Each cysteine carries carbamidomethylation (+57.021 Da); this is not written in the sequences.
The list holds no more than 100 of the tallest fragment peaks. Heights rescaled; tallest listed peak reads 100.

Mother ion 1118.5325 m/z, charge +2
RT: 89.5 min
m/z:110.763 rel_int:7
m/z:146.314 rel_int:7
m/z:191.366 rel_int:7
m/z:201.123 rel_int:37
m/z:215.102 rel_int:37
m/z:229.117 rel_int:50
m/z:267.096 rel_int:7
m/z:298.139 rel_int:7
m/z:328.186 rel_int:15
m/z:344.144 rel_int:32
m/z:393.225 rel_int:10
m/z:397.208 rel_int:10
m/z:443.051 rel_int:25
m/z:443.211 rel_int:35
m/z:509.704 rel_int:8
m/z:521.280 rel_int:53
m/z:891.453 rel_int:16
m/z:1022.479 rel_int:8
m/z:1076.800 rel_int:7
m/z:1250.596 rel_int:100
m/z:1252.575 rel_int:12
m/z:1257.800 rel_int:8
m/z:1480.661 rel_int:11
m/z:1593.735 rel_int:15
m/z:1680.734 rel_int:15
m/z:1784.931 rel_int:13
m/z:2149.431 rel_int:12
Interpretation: VDIDLSIDDPMMALADQFAR, 90%
Cleavages seen: 9 of 19; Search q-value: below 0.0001; Source protein: Benzoyl-CoA reductase, subunit C (HMPREF9195_01437, A0AA87NRR8); Position in protein: 272-291; Measured neutral mass: 2235.050 Da; Stretches of unproven order: V1-D2, L5-S6, P10-M12, A13-D16, F18-R20
Matched peaks: 201.123: internal-LS; 215.102: b2; 229.117: internal-DI; 328.186: b3; 344.144: internal-DID; 393.225: y3; 443.211: b4; 521.280: y4; 891.453: y8; 1250.596: y11; 1480.661: y13; 1593.735: y14

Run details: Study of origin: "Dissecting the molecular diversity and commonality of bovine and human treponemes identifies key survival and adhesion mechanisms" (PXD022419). Sample details: material: cell pellet. The proteins underwent trypsin digestion. Run on Q Exactive.